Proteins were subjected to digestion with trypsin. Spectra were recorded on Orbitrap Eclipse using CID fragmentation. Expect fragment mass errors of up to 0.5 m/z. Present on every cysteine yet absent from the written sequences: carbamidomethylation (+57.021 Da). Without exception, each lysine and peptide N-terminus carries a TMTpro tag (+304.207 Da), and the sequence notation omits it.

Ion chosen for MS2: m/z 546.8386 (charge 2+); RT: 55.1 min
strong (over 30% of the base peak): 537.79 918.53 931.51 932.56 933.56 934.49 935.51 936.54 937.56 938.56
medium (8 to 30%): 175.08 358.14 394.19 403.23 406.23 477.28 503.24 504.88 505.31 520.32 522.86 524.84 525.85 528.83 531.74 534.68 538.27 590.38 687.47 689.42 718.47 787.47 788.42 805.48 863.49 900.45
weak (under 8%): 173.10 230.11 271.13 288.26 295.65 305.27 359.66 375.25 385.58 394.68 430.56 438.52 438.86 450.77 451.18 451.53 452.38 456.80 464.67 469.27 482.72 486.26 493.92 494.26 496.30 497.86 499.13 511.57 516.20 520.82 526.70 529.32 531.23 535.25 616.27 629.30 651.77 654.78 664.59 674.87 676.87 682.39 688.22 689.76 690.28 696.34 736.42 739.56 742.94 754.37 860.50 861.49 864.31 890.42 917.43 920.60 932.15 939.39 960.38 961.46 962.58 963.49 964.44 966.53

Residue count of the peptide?
The peptide has 7 residues.

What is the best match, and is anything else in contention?
TALQSLR
Confidence: 99%

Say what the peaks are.
175.08 -> y1, 288.26 -> y2, 375.25 -> y3, 503.24 -> y4, 687.47 -> y6, 406.23 -> b1, 477.28 -> b2, 590.38 -> b3, 718.47 -> b4, 805.48 -> b5, 918.53 -> b6, 271.13 -> y2-NH3, 358.14 -> y3-NH3, 486.26 -> y4-NH3, 787.47 -> b5-H2O, 900.45 -> b6-H2O, 537.79 -> precursor-H2O^2

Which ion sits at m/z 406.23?
Ion b1 is the peak at m/z 406.23: the first residue (T), charge 1+.

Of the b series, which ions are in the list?
b1, b2, b3, b4, b5 and b6.